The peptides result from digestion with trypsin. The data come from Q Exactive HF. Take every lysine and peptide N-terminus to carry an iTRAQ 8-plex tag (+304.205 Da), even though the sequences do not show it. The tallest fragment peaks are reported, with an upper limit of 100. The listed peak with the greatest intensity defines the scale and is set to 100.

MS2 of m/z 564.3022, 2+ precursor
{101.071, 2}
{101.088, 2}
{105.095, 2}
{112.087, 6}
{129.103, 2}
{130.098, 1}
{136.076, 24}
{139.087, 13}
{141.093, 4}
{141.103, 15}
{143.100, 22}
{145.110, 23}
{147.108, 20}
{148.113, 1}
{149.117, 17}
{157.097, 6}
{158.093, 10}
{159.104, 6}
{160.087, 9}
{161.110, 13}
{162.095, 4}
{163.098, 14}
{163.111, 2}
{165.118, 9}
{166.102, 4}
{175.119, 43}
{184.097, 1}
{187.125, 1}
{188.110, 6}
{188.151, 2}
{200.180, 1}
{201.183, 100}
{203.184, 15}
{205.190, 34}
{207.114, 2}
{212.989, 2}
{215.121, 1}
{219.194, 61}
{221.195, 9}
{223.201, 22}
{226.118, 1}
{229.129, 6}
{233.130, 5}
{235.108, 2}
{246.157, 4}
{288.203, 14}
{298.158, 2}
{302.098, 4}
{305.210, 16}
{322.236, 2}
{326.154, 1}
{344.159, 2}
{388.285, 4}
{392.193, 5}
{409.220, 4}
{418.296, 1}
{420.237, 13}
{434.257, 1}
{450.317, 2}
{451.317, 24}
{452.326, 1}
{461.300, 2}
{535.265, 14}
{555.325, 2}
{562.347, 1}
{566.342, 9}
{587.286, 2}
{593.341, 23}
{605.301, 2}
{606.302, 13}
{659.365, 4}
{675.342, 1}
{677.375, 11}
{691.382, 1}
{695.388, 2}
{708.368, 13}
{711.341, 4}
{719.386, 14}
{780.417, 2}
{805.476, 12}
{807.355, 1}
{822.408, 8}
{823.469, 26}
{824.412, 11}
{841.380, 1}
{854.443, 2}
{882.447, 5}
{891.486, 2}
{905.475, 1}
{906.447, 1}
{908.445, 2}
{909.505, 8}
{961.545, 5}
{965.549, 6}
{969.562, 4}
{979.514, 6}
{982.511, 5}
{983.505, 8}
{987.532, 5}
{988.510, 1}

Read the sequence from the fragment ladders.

For the precursor at m/z 564.3022 in charge state 2+, the neutral mass is 1126.590 Da.

Start at 19.018 (water plus a proton) and follow the y series from the C-terminus:
y1 175.119: +156.101 = R
y2 246.157: +71.038 = A
y3 409.220: +163.063 = Y
y5 593.341: +184.121 = a gap that fits A + L/I (order open)
y6 708.368: +115.027 = D
From the last y ion to the whole peptide (MH+): 419.23 = D with the terminal +304.21

Take a proton (1.007) as the start and read the b series from the N-terminus:
b1 420.237: +419.230 = D with the terminal +304.21
b2 535.265: +115.028 = D
b3 606.302: +71.037 = A
b4 719.386: +113.084 = L/I
b5 882.447: +163.061 = Y
Step from the final b ion to the whole peptide (MH+ - H2O): 227.14 = a gap that fits A + R, or L/I + N, or Q + V (order open)

The spectrum is assigned to DDALYAR, calculated mass 1126.593 Da. Telling L from I takes more than these masses.

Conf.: high, 99%
Peaks accounted for:
R-NH3 immonium: 112.087
Y immonium: 136.076
y(1)-NH3: 158.093
y(1): 175.119
y(2)-NH3: 229.129
y(2): 246.157
cleaved tag: 305.210
y(3)-NH3: 392.193
y(3): 409.220
b(1): 420.237
b(2): 535.265
y(5): 593.341
b(3): 606.302
y(6): 708.368
b(4): 719.386
b(5): 882.447